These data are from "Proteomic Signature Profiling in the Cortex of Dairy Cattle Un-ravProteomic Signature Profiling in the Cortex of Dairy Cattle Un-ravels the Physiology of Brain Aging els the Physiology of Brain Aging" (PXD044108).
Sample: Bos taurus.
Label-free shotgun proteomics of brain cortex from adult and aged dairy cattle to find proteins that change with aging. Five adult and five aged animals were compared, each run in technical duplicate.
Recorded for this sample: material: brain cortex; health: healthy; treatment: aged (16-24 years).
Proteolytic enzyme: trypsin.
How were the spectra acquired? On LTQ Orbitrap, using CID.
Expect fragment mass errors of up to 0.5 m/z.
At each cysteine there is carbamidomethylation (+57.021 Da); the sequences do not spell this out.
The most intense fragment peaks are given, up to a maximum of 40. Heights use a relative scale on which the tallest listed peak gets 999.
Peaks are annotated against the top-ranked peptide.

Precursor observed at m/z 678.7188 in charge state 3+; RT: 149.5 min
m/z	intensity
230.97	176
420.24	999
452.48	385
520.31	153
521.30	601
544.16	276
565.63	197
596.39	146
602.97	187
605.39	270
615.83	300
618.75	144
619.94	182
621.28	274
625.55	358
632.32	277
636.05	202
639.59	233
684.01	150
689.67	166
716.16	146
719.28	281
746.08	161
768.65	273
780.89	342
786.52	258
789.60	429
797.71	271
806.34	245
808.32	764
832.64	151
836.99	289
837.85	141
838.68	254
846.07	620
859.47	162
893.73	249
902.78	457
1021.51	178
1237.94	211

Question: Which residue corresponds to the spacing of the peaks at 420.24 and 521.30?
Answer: Subtraction gives 101.06, which matches the residue mass of threonine (T) (101.05).

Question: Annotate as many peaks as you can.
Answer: {"y4": 420.24, "y5": 521.30, "y7": 797.71, "y12++": 689.67, "y13++": 746.08, "y14++": 789.60, "y15++": 846.07, "y16++": 902.78, "b2": 230.97, "b5": 544.16, "b7": 786.52, "b11": 1237.94, "b14++": 808.32}

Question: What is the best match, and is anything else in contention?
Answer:
- TEILSLEKPLLLYTGMGR	high

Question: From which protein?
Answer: NIF3-like protein 1 (NIF3L1, Q05B89), residues 235 to 252.

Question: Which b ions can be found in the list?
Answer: b2, b5, b7, b11 and b14.